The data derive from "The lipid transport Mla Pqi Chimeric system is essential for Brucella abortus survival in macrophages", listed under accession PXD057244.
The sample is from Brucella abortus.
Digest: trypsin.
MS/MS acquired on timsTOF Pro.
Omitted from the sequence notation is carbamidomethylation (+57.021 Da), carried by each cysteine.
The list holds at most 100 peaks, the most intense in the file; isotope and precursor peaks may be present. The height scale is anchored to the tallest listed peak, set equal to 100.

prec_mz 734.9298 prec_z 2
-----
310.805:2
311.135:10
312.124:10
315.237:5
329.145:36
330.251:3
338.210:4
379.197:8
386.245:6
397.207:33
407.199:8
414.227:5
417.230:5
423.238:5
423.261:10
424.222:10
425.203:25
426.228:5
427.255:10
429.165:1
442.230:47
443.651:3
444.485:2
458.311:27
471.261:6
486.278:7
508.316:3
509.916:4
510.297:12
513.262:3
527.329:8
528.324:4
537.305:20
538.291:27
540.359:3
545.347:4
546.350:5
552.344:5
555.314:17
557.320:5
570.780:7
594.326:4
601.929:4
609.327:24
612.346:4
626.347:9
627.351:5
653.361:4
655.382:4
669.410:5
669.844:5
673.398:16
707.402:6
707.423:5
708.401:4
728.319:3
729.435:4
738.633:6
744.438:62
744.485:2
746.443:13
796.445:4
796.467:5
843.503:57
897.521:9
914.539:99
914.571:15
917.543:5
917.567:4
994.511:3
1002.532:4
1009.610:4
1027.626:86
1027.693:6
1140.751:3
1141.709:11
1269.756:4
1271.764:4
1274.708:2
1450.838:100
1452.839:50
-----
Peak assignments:
| m/z | ion |
|---|---|
| 458.31 | y4+ |
| 545.35 | y5+ |
| 673.40 | y6+ |
| 744.44 | y7+ |
| 843.50 | y8+ |
| 914.54 | y9+ |
| 1027.63 | y10+ |
| 1269.76 | y12+ |
| 329.15 | b3+ |
| 442.23 | b4+ |
| 555.31 | b5+ |
| 626.35 | b6+ |
| 796.47 | b8+ |
| 527.33 | y5-H2O+ |
| 528.32 | y5-NH3+ |
| 655.38 | y6-H2O+ |
| 897.52 | y9-NH3+ |
| 1009.61 | y10-H2O+ |
| 311.14 | b3-H2O+ |
| 312.12 | b3-NH3+ |
| 424.22 | b4-H2O+ |
| 425.20 | b4-NH3+ |
| 537.31 | b5-H2O+ |
| 538.29 | b5-NH3+ |
| 609.33 | b6-NH3+ |
| 707.40 | b7-H2O+ |
| 994.51 | b10-NH3+ |
| 427.26 | int(AEII) |
| 627.35 | b6+ 13C |
| 708.40 | b7-H2O+ 13C |
Proposed sequence: QAEIIAVAQSVLAR
Match confidence: 99%
Elemental formula: C64H113N19O20 | Error: +2.8 ppm | Share of listed intensity explained: 60% | Bonds covered: 9 of 13 | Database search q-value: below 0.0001 | Measured neutral mass: 1467.845 Da